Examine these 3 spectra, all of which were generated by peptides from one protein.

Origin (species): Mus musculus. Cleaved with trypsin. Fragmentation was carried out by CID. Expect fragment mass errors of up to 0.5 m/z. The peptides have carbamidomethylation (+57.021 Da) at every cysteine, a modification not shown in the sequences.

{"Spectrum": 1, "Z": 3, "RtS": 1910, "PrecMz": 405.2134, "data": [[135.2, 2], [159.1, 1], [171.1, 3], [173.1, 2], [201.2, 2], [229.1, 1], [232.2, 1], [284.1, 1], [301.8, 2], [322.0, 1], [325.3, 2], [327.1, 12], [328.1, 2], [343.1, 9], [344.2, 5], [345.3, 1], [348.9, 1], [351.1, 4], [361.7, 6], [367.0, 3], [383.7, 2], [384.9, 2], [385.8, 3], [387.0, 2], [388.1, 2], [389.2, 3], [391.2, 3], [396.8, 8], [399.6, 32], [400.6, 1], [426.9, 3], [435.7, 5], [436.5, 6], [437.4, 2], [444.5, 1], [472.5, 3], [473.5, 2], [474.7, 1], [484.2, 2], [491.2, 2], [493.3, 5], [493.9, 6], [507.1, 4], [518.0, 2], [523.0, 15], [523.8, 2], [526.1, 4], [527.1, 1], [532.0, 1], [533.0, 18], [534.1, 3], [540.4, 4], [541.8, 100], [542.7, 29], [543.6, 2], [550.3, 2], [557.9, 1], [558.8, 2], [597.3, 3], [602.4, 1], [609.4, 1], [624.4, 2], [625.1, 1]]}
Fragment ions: y(9)++ = 541.8, parent-H2O+++ = 399.6, y(9)-H2O++ = 533.0, b(3)-NH3 = 327.1, y(8)++ = 493.3
Candidates: {"MPDMHFK(+6)APK(+6)": "95%"}

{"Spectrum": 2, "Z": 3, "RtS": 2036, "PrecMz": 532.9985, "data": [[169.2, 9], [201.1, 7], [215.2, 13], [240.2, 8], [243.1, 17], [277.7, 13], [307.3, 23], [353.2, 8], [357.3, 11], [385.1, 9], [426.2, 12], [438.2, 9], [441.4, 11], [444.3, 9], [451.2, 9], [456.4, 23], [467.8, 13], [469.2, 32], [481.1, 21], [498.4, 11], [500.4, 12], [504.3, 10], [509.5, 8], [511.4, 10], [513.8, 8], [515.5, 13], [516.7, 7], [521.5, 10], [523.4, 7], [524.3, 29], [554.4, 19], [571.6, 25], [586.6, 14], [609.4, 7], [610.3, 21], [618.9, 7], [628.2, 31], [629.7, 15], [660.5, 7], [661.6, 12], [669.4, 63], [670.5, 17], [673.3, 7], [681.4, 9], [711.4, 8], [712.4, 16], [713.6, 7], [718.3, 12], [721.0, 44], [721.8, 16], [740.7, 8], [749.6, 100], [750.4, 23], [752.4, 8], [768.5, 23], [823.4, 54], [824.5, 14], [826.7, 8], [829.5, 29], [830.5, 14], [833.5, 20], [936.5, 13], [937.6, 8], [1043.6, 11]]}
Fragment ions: y(15)++ = 749.6, y(6) = 669.4, y(14)++ = 721.0, y(9)++ = 469.2, y(12)++ = 628.2, b(9) = 829.5, y(11)++ = 571.6, y(7) = 768.5, y(3) = 307.3, y(14)+++ = 481.1, y(5) = 554.4, y(6) isotope = 670.5, b(9) isotope = 830.5, y(5)++ = 277.7, y(9) = 936.5, b(7) = 661.6, y(4) = 441.4, b(11) = 1043.6, y(10)++ = 504.3, y(7)++ = 385.1, b(5)-H2O = 438.2, y(9) isotope = 937.6, y(12)-H2O++ = 618.9
Candidates: {"VGGEIK(+6)APAVDIK(+6)GPK(+6)": "99%"}

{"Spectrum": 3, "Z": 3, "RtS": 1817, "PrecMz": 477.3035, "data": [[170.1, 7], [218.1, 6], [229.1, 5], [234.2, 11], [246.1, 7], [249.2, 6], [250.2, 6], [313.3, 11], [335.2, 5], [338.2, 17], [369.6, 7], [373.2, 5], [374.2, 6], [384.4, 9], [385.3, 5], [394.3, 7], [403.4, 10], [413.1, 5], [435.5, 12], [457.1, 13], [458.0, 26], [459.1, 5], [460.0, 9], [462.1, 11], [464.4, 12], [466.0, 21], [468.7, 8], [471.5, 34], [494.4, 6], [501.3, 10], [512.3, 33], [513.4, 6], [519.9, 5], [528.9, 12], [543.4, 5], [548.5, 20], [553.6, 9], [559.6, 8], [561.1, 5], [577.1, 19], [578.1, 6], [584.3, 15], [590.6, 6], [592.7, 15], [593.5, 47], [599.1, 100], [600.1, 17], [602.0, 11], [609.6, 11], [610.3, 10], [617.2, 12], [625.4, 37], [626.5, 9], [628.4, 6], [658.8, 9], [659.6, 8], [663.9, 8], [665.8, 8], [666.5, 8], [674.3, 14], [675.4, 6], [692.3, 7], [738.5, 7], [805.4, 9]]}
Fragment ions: y(10)++ = 599.1, y(5) = 625.4, parent-H2O+++ = 471.5, y(4) = 512.3, y(9)++ = 548.5, b(6)-H2O = 674.3, y(7)++ = 435.5, b(2) = 234.2, y(5)++ = 313.3, b(7)++ = 403.4, b(7) = 805.4, b(8)++ = 460.0, y(3) = 384.4, y(5) isotope = 626.5, b(6) = 692.3, y(6) = 738.5, y(4)-H2O = 494.4, y(4) isotope = 513.4, b(5)-H2O = 543.4, b(3) = 335.2
Candidates: {"VK(+6)TPEMIIQK(+6)PK(+6)": "99%"}

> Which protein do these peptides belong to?
AHNAK nucleoprotein (Ahnak, E9Q616).